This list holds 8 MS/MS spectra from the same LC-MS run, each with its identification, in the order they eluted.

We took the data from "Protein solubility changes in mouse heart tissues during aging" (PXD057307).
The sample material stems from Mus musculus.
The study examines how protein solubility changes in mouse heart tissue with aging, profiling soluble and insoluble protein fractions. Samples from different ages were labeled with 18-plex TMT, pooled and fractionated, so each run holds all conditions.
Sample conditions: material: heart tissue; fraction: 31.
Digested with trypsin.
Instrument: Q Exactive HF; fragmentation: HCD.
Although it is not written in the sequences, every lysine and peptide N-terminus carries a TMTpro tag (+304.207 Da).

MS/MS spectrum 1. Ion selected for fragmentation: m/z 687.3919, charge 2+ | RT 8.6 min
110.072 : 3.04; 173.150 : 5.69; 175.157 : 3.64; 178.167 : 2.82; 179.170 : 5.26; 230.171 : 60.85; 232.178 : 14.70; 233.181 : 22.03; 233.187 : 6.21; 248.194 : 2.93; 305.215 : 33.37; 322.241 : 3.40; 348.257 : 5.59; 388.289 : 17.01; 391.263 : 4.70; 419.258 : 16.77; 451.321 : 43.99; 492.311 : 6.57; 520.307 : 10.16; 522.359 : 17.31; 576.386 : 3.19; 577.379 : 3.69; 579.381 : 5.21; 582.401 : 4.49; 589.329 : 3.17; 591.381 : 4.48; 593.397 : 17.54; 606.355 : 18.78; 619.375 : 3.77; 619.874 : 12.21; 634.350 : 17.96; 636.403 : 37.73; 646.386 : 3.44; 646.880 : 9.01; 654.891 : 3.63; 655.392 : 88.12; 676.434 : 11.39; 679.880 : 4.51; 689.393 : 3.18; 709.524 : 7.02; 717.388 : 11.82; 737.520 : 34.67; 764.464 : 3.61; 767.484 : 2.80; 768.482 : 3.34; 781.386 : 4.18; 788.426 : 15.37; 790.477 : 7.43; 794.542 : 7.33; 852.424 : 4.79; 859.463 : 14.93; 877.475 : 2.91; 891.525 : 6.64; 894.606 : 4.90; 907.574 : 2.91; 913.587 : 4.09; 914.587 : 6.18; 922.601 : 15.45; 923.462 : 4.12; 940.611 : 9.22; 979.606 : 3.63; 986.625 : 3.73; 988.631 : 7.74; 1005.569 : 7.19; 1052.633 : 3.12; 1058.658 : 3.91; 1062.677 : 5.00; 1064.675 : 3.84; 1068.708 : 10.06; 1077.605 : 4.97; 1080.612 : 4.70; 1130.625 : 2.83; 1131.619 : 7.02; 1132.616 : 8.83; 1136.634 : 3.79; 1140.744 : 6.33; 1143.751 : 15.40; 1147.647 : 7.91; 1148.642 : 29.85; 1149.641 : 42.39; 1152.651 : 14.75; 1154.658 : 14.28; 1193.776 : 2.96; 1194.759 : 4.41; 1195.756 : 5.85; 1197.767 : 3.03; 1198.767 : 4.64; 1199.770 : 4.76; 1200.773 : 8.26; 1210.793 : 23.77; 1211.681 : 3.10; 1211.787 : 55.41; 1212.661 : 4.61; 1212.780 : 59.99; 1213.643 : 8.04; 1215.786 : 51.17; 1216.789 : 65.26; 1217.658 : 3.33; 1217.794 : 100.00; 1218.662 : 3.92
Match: NTNM(+15.99)AAK - good
Peak identities: tag ion (305.22), a1 (391.26), b1 (419.26), y1 (451.32), a2 (492.31), b2 (520.31), y2 (522.36), y3 (593.40), a3 (606.36), b3 (634.35), p-CH4SO++ (655.39), y4-CH4SO (676.43), b4-CH4SO (717.39), b4 (781.39), b5-CH4SO (788.43), y5-CH4SO (790.48), b5 (852.42), b6-CH4SO (859.46), y6-CH4SO (891.53), b6 (923.46)

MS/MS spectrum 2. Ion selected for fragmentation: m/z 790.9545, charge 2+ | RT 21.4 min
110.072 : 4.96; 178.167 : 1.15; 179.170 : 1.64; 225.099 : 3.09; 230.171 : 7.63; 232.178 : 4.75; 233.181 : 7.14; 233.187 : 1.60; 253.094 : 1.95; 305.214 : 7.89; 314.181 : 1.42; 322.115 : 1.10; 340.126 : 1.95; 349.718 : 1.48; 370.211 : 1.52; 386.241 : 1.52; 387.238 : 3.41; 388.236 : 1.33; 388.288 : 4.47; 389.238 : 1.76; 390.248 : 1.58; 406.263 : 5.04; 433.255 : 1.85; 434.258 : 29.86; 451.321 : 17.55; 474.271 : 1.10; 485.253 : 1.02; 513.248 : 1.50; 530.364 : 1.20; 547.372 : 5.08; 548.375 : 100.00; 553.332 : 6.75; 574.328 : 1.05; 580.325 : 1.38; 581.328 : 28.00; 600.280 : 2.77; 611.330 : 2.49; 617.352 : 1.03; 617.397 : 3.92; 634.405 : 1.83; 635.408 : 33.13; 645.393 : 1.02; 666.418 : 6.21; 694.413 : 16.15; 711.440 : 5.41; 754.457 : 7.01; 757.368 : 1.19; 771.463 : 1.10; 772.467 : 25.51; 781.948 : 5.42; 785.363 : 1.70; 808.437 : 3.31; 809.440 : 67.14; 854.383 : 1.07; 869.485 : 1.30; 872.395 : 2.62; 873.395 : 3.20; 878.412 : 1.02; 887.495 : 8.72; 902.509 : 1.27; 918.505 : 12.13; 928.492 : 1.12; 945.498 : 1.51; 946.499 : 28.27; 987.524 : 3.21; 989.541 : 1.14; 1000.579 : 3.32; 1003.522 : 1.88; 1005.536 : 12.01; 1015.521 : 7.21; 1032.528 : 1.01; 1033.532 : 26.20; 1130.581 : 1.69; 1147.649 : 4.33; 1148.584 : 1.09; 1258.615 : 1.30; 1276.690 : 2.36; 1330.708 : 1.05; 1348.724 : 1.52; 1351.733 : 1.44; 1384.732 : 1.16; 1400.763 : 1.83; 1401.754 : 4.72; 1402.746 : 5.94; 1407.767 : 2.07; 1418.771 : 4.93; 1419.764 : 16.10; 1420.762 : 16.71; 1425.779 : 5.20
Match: EFIDHSPK - firm
Peak identities: immonium H (110.07), internal HS (225.10), internal DH (253.09), tag ion (305.21), internal DHS-H2O (322.12), internal DHS (340.13), a1 (406.26), b1 (434.26), y1 (451.32), internal FIDH (513.25), y2-H2O (530.36), y2 (548.38), a2 (553.33), y7++ (574.33), b2 (581.33), y3-H2O (617.40), y3 (635.41), a3 (666.42), b3 (694.41), y4-H2O (754.46), y4 (772.47), p-H2O++ (781.95), b4 (809.44), y5-H2O (869.49), y5 (887.50), a5 (918.51), b5-H2O (928.49), b5 (946.50), y6 (1000.58), a6 (1005.54), b6-H2O (1015.52), b6 (1033.53), b7 (1130.58), y7 (1147.65)

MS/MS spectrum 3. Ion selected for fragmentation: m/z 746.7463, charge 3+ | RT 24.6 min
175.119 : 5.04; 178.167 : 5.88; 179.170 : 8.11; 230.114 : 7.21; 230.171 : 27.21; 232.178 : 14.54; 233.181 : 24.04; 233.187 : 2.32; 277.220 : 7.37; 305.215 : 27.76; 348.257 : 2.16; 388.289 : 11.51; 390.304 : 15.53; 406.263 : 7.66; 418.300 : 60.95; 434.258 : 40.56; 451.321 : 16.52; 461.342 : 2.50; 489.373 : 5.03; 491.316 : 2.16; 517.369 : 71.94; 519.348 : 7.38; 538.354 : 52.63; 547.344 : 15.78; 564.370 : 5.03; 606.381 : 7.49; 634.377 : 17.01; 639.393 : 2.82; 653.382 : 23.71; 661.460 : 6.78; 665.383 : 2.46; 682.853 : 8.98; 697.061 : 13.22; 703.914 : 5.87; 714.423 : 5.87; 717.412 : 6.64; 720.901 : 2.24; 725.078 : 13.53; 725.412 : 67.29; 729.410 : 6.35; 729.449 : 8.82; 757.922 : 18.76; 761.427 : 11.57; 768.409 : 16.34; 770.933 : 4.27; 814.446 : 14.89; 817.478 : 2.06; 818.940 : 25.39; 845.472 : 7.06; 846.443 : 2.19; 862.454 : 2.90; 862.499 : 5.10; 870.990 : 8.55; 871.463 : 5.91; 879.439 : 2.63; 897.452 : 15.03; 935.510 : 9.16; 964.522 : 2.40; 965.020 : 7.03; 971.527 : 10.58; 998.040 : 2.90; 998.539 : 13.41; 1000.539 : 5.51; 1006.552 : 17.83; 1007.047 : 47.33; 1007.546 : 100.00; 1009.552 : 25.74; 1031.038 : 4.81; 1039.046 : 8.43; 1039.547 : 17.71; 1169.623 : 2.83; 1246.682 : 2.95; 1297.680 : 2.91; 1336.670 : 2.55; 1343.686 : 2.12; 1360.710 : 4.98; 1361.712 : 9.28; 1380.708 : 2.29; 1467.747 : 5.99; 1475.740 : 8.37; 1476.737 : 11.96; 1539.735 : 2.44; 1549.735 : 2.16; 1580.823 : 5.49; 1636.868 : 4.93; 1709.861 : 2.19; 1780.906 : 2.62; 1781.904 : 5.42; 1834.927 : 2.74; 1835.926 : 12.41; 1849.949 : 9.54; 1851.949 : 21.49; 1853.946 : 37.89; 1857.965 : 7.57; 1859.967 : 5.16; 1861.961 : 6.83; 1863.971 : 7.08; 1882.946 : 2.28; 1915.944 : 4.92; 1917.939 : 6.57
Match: EISM(+15.99)QKEDDSK - firm
Peak identities: tag ion (305.22), a1 (406.26), b1 (434.26), y1 (451.32), a2 (519.35), y2 (538.35), b2 (547.34), a3 (606.38), b3 (634.38), y3 (653.38), y6++ (665.38), b4-CH4SO (717.41), y7-NH3++ (720.90), p-CH4SO+++ (725.41), y7++ (729.41), y4 (768.41), y9-CH4SO++ (814.45), b5-CH4SO (845.47), y9++ (846.44), y5-H2O (879.44), y5 (897.45), b9-CH4SO (1636.87)

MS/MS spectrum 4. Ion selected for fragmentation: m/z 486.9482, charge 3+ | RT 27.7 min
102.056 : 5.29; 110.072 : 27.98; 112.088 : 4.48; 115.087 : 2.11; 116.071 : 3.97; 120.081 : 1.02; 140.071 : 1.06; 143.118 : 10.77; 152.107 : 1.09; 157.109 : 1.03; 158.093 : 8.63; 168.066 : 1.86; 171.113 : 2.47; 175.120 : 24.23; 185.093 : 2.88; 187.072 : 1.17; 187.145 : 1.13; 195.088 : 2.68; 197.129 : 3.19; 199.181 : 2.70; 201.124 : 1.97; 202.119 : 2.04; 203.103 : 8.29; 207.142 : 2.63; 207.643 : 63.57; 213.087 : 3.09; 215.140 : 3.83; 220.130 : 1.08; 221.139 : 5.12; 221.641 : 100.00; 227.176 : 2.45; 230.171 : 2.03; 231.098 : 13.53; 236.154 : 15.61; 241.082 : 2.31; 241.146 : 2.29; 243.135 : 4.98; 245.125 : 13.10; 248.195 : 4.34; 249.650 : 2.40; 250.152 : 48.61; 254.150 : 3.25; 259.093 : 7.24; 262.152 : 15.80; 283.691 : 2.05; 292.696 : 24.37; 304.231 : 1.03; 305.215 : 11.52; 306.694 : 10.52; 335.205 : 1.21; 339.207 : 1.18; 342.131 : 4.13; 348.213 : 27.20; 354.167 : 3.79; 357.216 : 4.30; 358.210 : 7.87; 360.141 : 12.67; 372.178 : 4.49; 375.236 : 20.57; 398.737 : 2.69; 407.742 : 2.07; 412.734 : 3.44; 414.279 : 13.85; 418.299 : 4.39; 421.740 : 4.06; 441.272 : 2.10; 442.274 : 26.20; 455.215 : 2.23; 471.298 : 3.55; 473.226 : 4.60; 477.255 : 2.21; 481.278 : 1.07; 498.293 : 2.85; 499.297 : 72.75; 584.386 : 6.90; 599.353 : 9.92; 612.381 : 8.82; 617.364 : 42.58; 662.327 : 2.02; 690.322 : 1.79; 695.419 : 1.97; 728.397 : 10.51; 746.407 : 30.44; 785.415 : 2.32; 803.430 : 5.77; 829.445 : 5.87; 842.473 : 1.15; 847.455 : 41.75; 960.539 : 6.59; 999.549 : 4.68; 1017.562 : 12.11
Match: HGLTEELLSR - firm
Peak identities: immonium E (102.06), immonium H (110.07), immonium R-NH3 (112.09), internal GL-CO (143.12), y1-H2O (157.11), y1-NH3 (158.09), internal GL (171.11), y1 (175.12), internal LT-CO (187.15), internal LT-H2O (197.13), internal LL-CO (199.18), internal LS (201.12), internal TE-CO (203.10), internal TE-H2O (213.09), internal LT (215.14), b1++ (221.64), internal LL (227.18), internal TE (231.10), internal EE-H2O (241.08), b2-H2O++ (241.15), internal EL (243.14), y2-NH3 (245.13), b2++ (250.15), internal EE (259.09), y2 (262.15), tag ion (305.22), b3++ (306.69), internal TEE-H2O (342.13), b4-H2O++ (348.21), internal EEL-H2O (354.17), b4++ (357.22), y3-NH3 (358.21), internal TEE (360.14), internal EEL (372.18), y3 (375.24), b5-H2O++ (412.73), a1 (414.28), b5++ (421.74), b1 (442.27), a2 (471.30), internal LTEE (473.23), b6-H2O++ (477.26), b2 (499.30), a3 (584.39), b3 (612.38), y5 (617.36), b4-H2O (695.42), y6-H2O (728.40), y6 (746.41), y7-H2O (829.45), b5 (842.47), y7 (847.46), y8 (960.54), y9-H2O (999.55), y9 (1017.56)

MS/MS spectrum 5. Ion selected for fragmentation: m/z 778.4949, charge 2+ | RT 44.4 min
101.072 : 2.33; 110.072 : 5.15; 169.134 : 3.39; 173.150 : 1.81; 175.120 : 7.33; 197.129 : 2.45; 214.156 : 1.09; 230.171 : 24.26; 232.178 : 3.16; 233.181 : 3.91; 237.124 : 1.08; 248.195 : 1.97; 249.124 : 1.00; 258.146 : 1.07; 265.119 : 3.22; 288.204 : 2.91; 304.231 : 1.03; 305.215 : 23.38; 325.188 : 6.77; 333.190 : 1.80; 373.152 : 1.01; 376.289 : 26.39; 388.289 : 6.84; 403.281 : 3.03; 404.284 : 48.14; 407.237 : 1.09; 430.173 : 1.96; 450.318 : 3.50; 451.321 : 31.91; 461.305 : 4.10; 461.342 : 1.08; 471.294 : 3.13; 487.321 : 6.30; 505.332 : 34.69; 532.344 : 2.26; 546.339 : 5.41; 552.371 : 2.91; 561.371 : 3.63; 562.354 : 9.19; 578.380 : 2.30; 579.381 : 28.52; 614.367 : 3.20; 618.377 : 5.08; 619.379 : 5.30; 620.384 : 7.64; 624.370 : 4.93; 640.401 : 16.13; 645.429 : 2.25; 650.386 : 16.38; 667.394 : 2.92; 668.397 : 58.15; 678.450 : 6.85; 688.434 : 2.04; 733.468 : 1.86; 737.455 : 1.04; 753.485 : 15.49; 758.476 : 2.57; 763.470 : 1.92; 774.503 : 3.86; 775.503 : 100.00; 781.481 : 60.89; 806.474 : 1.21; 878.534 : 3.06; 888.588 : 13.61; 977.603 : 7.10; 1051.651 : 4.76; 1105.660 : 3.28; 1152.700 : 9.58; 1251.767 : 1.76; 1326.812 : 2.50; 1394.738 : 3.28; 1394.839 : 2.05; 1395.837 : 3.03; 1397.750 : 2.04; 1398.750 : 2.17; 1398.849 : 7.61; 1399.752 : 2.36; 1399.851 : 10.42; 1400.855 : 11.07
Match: VTYLPVQK - firm
Peak identities: immonium Q (101.07), internal PV-CO (169.13), internal PV (197.13), internal TY-CO (237.12), internal TY (265.12), tag ion (305.22), internal PVQ (325.19), a1 (376.29), b1 (404.28), y1 (451.32), b2-H2O (487.32), b2 (505.33), y2-H2O (561.37), y2-NH3 (562.35), y2 (579.38), a3 (640.40), b3-H2O (650.39), b3 (668.40), y3 (678.45), a4 (753.49), y4-NH3 (758.48), b4-H2O (763.47), y4 (775.50), b4 (781.48), b5 (878.53), y5 (888.59), b6 (977.60), y6 (1051.65), b7 (1105.66), y7 (1152.70)

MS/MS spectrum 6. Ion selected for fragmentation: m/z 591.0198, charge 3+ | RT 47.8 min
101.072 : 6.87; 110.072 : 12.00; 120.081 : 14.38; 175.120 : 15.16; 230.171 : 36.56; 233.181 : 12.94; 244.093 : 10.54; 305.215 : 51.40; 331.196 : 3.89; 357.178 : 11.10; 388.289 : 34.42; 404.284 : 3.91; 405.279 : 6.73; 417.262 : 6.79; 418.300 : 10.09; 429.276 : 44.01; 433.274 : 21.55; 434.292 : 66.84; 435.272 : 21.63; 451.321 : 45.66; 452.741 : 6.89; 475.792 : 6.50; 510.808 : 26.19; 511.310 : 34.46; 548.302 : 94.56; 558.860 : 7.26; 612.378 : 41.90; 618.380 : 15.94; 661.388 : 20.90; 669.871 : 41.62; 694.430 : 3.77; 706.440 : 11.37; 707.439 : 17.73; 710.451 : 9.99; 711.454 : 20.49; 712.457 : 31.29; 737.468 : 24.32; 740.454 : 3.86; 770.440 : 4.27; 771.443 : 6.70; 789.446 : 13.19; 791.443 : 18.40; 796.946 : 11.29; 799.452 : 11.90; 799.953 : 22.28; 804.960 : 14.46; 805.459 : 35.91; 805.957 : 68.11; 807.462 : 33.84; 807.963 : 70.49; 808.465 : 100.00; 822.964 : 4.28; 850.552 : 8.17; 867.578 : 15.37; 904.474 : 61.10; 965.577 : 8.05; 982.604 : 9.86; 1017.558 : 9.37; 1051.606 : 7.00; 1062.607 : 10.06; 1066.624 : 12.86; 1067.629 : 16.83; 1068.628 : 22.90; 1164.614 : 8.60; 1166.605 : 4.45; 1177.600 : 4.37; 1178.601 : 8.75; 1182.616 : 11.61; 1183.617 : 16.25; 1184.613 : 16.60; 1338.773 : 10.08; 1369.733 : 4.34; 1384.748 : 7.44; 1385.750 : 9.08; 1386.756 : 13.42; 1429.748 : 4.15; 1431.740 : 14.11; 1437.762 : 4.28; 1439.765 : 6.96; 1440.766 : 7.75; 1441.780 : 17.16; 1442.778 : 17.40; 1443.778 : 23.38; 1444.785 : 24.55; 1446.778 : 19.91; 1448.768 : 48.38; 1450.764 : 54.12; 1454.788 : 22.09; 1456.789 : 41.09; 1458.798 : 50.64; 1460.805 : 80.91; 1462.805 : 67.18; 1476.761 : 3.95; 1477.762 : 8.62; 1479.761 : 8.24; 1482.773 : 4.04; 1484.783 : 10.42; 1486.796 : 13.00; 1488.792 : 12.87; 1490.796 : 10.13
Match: QDLQDLFRK - firm
Peak identities: immonium Q (101.07), immonium F (120.08), tag ion (305.22), internal DLQ (357.18), a1 (405.28), internal LFR (417.26), b1 (433.27), y4++ (434.29), y1 (451.32), b2 (548.30), y7++ (612.38), b3 (661.39), y3-NH3 (737.47), b4 (789.45), y4-NH3 (850.55), y4 (867.58), b5 (904.47), y5-NH3 (965.58), y5 (982.60), b6 (1017.56), y8 (1338.77)

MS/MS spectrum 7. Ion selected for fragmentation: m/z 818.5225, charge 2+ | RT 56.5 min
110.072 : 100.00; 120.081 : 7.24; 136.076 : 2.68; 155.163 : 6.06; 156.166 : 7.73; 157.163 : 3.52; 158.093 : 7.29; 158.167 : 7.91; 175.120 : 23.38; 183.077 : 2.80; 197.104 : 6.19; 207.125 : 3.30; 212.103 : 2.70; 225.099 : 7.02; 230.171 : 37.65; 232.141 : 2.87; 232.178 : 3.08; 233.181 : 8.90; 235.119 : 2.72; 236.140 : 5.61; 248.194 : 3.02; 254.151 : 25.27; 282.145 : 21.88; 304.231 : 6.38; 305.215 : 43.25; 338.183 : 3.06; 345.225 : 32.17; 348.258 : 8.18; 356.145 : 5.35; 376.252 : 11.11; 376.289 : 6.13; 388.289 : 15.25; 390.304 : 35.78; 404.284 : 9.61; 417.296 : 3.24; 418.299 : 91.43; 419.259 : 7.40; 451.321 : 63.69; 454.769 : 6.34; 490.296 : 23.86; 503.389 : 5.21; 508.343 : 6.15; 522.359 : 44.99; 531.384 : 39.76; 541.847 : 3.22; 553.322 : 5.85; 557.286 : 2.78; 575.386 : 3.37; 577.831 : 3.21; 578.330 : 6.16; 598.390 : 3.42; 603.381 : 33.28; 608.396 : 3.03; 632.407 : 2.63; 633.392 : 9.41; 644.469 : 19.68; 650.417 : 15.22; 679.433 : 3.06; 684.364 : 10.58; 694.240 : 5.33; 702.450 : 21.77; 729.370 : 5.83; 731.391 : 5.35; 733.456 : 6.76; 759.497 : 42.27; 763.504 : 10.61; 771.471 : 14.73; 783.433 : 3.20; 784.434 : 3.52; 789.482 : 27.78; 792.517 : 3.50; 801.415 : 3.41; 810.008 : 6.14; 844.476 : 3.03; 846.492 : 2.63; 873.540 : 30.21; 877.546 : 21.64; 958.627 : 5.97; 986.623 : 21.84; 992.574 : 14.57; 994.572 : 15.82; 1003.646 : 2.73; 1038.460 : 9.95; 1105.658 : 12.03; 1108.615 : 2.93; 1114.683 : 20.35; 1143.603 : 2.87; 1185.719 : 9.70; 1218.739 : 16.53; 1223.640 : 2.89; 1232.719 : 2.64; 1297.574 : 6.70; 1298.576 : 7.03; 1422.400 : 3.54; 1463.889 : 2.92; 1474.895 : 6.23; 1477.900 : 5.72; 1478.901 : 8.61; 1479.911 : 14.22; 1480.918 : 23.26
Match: IILDNLQAK - firm
Peak identities: tag ion (305.22), a1 (390.30), b1 (418.30), y1 (451.32), a2 (503.39), y2 (522.36), b2 (531.38), y3-H2O (632.41), y3-NH3 (633.39), b3 (644.47), y3 (650.42), b4 (759.50), y4 (763.50), p-NH3++ (810.01), b5 (873.54), y5 (877.55), a6 (958.63), b6 (986.62), y6 (992.57), y7 (1105.66), b7 (1114.68), b8 (1185.72), y8 (1218.74)

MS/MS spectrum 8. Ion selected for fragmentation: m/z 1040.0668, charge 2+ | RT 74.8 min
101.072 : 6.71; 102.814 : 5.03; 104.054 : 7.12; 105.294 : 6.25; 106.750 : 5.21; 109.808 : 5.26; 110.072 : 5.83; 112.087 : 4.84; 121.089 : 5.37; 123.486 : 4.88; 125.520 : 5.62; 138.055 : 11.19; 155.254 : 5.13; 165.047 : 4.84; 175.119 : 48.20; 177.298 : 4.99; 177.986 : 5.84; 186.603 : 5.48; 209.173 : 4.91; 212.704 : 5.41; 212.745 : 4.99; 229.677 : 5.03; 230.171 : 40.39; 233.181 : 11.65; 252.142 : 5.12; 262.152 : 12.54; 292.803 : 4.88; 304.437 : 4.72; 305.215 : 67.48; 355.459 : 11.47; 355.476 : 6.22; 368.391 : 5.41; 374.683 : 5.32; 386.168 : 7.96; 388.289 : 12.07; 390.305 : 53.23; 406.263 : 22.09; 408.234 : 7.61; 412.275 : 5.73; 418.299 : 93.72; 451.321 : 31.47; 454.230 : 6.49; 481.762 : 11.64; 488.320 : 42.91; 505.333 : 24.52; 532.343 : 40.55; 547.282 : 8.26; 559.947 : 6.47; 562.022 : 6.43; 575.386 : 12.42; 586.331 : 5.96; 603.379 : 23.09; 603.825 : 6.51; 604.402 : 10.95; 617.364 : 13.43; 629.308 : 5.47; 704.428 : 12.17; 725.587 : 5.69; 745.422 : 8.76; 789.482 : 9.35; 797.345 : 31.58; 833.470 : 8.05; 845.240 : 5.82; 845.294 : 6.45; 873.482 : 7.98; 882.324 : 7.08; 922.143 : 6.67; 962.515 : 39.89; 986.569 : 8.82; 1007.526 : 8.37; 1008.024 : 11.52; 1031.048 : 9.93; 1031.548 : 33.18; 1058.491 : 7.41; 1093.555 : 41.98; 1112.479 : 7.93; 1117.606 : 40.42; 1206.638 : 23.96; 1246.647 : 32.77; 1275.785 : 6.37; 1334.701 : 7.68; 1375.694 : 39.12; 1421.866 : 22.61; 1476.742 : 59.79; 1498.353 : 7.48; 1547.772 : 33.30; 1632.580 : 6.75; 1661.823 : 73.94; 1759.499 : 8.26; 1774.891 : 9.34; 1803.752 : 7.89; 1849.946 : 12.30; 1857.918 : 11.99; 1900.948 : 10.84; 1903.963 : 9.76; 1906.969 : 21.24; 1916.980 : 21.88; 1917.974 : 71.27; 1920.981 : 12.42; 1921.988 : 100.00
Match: LNATEEMLQQELLSR - firm
Peak identities: immonium Q (101.07), immonium M (104.05), immonium R-NH3 (112.09), y1 (175.12), y2 (262.15), tag ion (305.22), internal QQE (386.17), a1 (390.31), b1 (418.30), y4 (488.32), b2 (532.34), a3 (575.39), b3 (603.38), y5 (617.36), b4 (704.43), y6 (745.42), b5 (833.47), y7 (873.48), b6 (962.52), y8 (986.57), p-H2O++ (1031.05), p-NH3++ (1031.55), b7 (1093.56), y9 (1117.61), b8 (1206.64), y10 (1246.65), b9 (1334.70), y11 (1375.69), y12 (1476.74), y13 (1547.77), y14 (1661.82)